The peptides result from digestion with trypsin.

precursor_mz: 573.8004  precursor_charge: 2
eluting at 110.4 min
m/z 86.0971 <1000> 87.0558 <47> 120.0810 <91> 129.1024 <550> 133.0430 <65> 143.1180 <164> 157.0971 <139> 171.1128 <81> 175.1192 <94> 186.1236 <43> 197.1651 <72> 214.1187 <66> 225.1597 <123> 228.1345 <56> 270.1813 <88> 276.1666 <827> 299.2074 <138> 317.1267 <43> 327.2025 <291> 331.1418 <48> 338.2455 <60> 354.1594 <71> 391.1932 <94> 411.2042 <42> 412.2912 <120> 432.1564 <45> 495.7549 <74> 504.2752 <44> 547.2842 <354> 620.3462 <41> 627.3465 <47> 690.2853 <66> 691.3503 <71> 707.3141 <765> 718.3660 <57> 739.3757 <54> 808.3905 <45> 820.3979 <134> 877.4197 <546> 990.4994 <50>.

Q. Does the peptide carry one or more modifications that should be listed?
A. Yes, the peptide bears carbamidomethylation on C6.

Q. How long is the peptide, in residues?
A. Residue count: 11.

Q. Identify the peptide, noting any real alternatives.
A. GVLGIC(+57.02)GVDTR (very high)

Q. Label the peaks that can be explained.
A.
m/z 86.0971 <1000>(L/I immonium) 87.0558 <47>(?) 120.0810 <91>(?) 129.1024 <550>(a2) 133.0430 <65>(C(cam) immonium) 143.1180 <164>(internal-LG-CO) 157.0971 <139>(b2) 171.1128 <81>(internal-LG) 175.1192 <94>(y1) 186.1236 <43>(?) 197.1651 <72>(?) 214.1187 <66>(?) 225.1597 <123>(?) 228.1345 <56>(?) 270.1813 <88>(b3) 276.1666 <827>(y2) 299.2074 <138>(a4) 317.1267 <43>(internal-C(+57.02)GV) 327.2025 <291>(b4) 331.1418 <48>(internal-GIC(+57.02)) 338.2455 <60>(?) 354.1594 <71>(y6++) 391.1932 <94>(y3) 411.2042 <42>(?) 412.2912 <120>(?) 432.1564 <45>(internal-C(+57.02)GVD) 495.7549 <74>(y9++) 504.2752 <44>(?) 547.2842 <354>(y5) 620.3462 <41>(?) 627.3465 <47>(?) 690.2853 <66>(y6-NH3) 691.3503 <71>(?) 707.3141 <765>(y6) 718.3660 <57>(?) 739.3757 <54>(?) 808.3905 <45>(?) 820.3979 <134>(y7) 877.4197 <546>(y8) 990.4994 <50>(y9).

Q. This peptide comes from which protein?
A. Carbamoyl phosphate synthase small chain (carA, A0ABD4B5N8, Helicobacter pylori), residues 102 to 112 (other genes whose proteins hold it: 3).

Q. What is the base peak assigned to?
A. For m/z 86.0971, the assignment is L/I immonium: the immonium ion of leucine or isoleucine.